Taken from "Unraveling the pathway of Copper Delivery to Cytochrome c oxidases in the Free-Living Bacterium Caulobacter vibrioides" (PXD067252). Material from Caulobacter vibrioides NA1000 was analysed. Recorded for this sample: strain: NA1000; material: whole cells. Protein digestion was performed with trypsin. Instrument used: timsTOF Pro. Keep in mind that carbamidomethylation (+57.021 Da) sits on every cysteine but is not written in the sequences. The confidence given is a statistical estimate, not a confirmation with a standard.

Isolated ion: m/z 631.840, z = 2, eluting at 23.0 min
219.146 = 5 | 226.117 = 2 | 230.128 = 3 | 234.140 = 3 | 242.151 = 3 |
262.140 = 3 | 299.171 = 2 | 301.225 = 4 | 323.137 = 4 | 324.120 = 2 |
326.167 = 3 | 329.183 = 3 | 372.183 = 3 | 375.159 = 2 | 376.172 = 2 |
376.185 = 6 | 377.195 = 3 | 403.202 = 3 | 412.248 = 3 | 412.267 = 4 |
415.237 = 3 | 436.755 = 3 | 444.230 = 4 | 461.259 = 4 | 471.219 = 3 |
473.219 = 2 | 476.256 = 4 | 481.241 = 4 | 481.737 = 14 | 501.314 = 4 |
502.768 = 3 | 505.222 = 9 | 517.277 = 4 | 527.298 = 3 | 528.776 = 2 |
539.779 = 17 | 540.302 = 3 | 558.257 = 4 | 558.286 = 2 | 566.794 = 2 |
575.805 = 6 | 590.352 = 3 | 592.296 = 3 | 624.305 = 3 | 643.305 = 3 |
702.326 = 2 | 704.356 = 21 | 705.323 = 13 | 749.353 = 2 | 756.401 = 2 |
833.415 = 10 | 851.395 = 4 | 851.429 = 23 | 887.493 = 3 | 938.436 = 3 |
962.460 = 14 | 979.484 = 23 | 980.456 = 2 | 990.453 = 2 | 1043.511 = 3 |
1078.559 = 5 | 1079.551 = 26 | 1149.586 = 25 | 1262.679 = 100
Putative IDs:
1. IAVQFAKENDK	near certain
Modified residues: none
Chemical formula: C56H91N15O18
Matched intensity: 63%
Backbone bonds with an ion: 8 of 10
Protein match: Large ribosomal subunit protein uL10 (rplJ, B8GZW1)
Taxon: Caulobacter vibrioides
Observed mass: 1261.665 Da
Order not shown by the fragments: A6-K7, D10-K11
Assignments:
* 262.140 = y2
* 299.171 = internal-AVQ
* 329.183 = internal-AKE
* 376.185 = y3
* 412.248 = b4
* 481.241 = y8-H2O(2+)
* 481.737 = y8-NH3(2+)
* 505.222 = y4
* 539.779 = y9(2+)
* 566.794 = y10-NH3(2+)
* 704.356 = y6
* 833.415 = y7-H2O
* 851.429 = y7
* 887.493 = b8
* 962.460 = y8-NH3
* 979.484 = y8
* 1078.559 = y9
* 1149.586 = y10
* 1262.679 = prec